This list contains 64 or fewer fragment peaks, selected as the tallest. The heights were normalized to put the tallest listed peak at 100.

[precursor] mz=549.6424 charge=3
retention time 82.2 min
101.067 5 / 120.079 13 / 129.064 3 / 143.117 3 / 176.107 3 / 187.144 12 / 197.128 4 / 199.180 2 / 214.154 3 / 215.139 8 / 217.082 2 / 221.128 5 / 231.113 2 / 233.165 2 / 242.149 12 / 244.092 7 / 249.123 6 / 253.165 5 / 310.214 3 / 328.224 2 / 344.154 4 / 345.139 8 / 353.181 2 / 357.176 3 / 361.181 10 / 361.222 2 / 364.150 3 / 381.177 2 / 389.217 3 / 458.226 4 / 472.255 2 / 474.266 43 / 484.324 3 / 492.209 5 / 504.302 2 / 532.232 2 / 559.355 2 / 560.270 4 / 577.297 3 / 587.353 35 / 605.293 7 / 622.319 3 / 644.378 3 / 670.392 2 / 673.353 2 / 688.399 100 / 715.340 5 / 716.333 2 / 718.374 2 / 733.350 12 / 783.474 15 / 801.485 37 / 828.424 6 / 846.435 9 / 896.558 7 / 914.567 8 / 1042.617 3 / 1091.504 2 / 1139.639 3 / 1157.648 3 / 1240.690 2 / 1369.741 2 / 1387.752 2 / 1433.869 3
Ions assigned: 361.181 y3 +RGE; 474.266 y4 +L; 587.353 y5 +L; 688.399 y6 +T; 801.485 y7 +L; 914.567 y8 +L; 1042.617 y9 +Q; 1157.648 y10 +D; 129.064 b2 +AG; 242.149 b3 +I; 389.217 b4 +F; 605.293 b6 +TD; 733.350 b7 +Q; 846.435 b8 +L; 344.154 y3-NH3; 670.392 y6-H2O; 783.474 y7-H2O; 896.558 y8-H2O; 1139.639 y10-H2O; 1240.690 y11-H2O; 1387.752 y12-H2O; 472.255 b5-H2O; 715.340 b7-H2O; 828.424 b8-H2O; 214.154 a3; 361.222 a4; 577.297 a6; 187.144 internal-LT-CO; 197.128 internal-LT-H2O; 215.139 internal-LT; 217.082 internal-TD; 221.128 internal-FT-CO; 231.113 internal-FT-H2O; 244.092 internal-DQ; 249.123 internal-FT; 310.214 internal-LLT-H2O; 328.224 internal-LLT; 345.139 internal-TDQ; 357.176 internal-DQL; 364.150 internal-FTD; 458.226 internal-TDQL; 484.324 internal-TLLR; 492.209 internal-FTDQ; 120.079 imm. F
Leading candidate: AGIFTDQLLTLLRGE, probability 99%
PTMs: none
Calculated mass: 1645.9039 Da
Mass error: +0.9 ppm
Bonds covered: 11 of 14
Protein's organism: Mus musculus
Neutral mass: 1645.905 Da

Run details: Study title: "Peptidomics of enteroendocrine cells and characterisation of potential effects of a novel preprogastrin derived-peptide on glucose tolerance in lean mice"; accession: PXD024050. The biological source of the sample is Mus musculus. A protease was not used on the sample before the peptides were measured. The measurements were made on Q Exactive.